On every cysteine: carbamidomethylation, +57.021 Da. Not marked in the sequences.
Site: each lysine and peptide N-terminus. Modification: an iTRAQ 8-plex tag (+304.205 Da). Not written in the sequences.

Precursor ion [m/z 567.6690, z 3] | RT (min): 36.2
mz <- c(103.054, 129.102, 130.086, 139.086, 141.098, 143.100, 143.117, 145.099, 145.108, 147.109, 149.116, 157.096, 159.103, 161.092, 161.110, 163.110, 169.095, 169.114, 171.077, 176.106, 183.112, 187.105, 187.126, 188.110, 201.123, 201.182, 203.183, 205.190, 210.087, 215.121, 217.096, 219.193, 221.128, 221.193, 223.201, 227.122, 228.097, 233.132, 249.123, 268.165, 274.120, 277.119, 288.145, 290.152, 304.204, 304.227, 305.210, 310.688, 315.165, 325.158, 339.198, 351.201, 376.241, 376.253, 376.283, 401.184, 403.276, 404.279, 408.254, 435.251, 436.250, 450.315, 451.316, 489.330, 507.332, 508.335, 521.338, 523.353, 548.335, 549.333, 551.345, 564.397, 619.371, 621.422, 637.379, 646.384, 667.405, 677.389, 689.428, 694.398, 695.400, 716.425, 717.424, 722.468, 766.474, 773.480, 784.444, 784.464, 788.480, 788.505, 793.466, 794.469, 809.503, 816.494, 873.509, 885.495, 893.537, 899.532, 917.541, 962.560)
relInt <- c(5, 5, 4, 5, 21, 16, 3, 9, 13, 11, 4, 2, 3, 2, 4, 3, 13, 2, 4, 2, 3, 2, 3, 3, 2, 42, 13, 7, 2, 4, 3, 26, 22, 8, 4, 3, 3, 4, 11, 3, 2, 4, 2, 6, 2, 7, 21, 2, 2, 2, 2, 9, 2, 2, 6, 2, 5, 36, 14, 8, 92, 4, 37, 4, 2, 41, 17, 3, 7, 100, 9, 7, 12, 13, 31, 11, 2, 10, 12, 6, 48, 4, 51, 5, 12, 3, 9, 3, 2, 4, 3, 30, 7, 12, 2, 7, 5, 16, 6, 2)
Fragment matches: 451.316 (y1 +K), 508.335 (y2 +G), 637.379 (y3 +E), 784.444 (y4 +F), 885.495 (y5 +T), 436.250 (b1 +M), 549.333 (b2 +L), 646.384 (b3 +P), 717.424 (b4 +A), 816.494 (b5 +V), 917.541 (b6 +T), 619.371 (y3-H2O), 899.532 (b6-H2O), 408.254 (a1), 521.338 (a2), 689.428 (a4), 169.095 (internal PA), 183.112 (internal VT-H2O), 201.123 (internal VT), 221.128 (internal TF-CO), 249.123 (internal TF), 268.165 (internal PAV), 277.119 (internal FE), 305.210 (whole tag)
Possible sequences: {"MLPAVTFEGK": "90%"}
Monoisotopic mass: 1699.9792 Da
Share of listed intensity explained: 51%
Backbone bonds with an ion: 9 of 9
From protein: UDP-N-acetylhexosamine pyrophosphorylase-like protein 1 (Uap1l1, Q3TW96)
Protein positions: 201-210
Organism: Mus musculus
Stretches of unproven order: none
Probable co-eluting peptide: VFSGVVSTGLK [z=3] - 551.345 (b2), 564.397 (y2), 621.422 (y3), 695.400 (b4), 722.468 (y4), 794.469 (b5), 809.503 (y5), 893.537 (b6)

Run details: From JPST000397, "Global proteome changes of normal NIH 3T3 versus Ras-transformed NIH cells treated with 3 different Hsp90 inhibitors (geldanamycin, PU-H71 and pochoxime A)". In terms of species, the sample is from Mus musculus. Sample details: material: cultured fibroblast cells; time: 24 h treatment; medium: DMEM with 10% fetal bovine serum; mixed in run: normal NIH-3T3 and Ras-transformed NIH-3T3 cells treated with vehicle (DMSO), geldanamycin, PU-H71 or pochoxime A. The digestion used trypsin. The data come from TripleTOF 5600.